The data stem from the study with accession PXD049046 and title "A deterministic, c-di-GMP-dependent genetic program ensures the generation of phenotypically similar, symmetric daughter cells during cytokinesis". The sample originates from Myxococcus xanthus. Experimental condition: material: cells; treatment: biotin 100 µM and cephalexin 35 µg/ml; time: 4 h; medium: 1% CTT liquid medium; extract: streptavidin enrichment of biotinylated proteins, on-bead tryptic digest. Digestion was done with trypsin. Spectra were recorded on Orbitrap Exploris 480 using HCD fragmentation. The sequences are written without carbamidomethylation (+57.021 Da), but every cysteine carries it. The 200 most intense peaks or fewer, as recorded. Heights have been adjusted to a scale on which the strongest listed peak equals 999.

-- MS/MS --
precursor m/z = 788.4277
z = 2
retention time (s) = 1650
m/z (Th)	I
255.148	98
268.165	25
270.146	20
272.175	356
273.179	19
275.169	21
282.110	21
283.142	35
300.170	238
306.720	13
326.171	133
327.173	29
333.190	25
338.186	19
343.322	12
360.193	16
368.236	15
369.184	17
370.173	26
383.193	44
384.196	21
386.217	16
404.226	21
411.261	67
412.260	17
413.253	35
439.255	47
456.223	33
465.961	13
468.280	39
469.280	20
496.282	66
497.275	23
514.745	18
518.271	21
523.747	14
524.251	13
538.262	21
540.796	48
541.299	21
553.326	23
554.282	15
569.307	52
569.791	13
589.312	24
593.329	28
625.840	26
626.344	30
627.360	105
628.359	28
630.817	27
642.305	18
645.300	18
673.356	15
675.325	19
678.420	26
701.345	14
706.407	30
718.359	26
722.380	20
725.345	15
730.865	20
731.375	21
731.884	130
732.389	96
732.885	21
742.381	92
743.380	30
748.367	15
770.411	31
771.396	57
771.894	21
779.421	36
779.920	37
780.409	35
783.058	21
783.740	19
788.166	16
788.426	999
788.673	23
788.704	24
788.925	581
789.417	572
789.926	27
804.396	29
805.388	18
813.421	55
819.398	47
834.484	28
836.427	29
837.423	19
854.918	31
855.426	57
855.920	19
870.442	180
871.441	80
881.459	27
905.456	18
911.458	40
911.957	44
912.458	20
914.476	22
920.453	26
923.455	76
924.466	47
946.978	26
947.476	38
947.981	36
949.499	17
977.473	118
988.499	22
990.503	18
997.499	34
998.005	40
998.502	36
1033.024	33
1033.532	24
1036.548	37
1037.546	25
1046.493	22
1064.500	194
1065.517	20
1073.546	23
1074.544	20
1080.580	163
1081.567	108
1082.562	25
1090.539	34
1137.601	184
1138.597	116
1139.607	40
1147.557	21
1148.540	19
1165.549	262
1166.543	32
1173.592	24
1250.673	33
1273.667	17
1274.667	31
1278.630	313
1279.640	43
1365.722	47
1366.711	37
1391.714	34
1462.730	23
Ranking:
1. LPDLGPIGAN[+0.9840]GLANPR (confidence 0.99)
Calculated monoisotopic mass: 1574.8417 Da
Mass error: -0.5 ppm
Matched intensity: 52%
Cleavages seen: 12 of 15
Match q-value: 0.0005
Species: Myxococcus xanthus
Measured neutral mass: 1574.841 Da
Stretches of unproven order: G11-A13, P15-R16
Identified fragments:
272.175 y2
386.217 y3
627.360 y6
742.381 y7
813.421 y8
870.442 y9
1080.580 y11
540.796 y11 2+
1137.601 y12
569.307 y12 2+
1250.673 y13
625.840 y13 2+
1365.722 y14
731.884 y15 2+
326.171 b3
439.255 b4
496.282 b5
593.329 b6
706.407 b7
834.484 b9
949.499 b10
255.148 y2-NH3
369.184 y3-NH3
725.345 y7-NH3
988.499 b11-H2O
1173.592 b13-NH3
411.261 a4
468.280 a5
678.420 a7
779.421 precursor-H2O 2+
788.426 precursor 2+
268.165 internal LGP
283.142 internal ANP
383.193 internal PDLG
273.179 y2 13C
327.173 b3 13C
384.196 internal PDLG 13C
412.260 a4 13C
469.280 a5 13C
541.299 y11 2+ 13C
626.344 y13 2+ 13C
628.359 y6 13C
732.389 y15 2+ 13C
732.885 y15 2+ 13C2
743.380 y7 13C
779.920 precursor-H2O 2+ 13C
788.925 precursor 2+ 13C
871.441 y9 13C
1138.597 y12 13C
1139.607 y12 13C2